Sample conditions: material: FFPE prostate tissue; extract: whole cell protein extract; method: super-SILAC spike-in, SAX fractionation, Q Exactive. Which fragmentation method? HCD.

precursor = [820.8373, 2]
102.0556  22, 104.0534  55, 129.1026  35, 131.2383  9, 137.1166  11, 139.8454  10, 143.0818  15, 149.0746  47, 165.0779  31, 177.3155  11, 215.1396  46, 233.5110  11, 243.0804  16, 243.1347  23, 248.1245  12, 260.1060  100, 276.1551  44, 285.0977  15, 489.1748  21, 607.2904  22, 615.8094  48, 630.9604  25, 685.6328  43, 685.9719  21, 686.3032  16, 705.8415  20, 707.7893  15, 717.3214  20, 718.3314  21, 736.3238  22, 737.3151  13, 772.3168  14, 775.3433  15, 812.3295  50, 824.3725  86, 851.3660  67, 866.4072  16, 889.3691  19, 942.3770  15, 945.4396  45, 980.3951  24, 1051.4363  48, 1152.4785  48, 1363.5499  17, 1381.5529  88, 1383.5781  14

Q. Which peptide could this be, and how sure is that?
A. MQNDTAEN(deam)ETTEKE [confident, 99%]

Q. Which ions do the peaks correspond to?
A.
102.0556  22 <immonium E>, 104.0534  55 <immonium M>, 129.1026  35 <?>, 131.2383  9 <?>, 137.1166  11 <?>, 139.8454  10 <?>, 143.0818  15 <?>, 149.0746  47 <?>, 165.0779  31 <?>, 177.3155  11 <?>, 215.1396  46 <?>, 233.5110  11 <?>, 243.0804  16 <b2-NH3>, 243.1347  23 <?>, 248.1245  12 <?>, 260.1060  100 <b2>, 276.1551  44 <y2>, 285.0977  15 <?>, 489.1748  21 <b4>, 607.2904  22 <y5>, 615.8094  48 <?>, 630.9604  25 <?>, 685.6328  43 <?>, 685.9719  21 <?>, 686.3032  16 <?>, 705.8415  20 <?>, 707.7893  15 <?>, 717.3214  20 <?>, 718.3314  21 <y6-H2O>, 736.3238  22 <y6>, 737.3151  13 <?>, 772.3168  14 <?>, 775.3433  15 <?>, 812.3295  50 <p-NH3^2+>, 824.3725  86 <?>, 851.3660  67 <y7>, 866.4072  16 <?>, 889.3691  19 <?>, 942.3770  15 <?>, 945.4396  45 <?>, 980.3951  24 <y8>, 1051.4363  48 <y9>, 1152.4785  48 <y10>, 1363.5499  17 <y12-H2O>, 1381.5529  88 <y12>, 1383.5781  14 <?>

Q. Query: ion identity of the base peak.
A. The ion b2 accounts for m/z 260.1060: the first 2 residues (MQ), charge 1+.

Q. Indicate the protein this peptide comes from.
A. Caldesmon (CALD1, Q05682), residues 137 to 150.

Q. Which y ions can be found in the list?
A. y2, y5, y6, y7, y8, y9, y10 and y12.

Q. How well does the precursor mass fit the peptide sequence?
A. With a calculated m/z of 820.8332, the error comes to +4.9 ppm.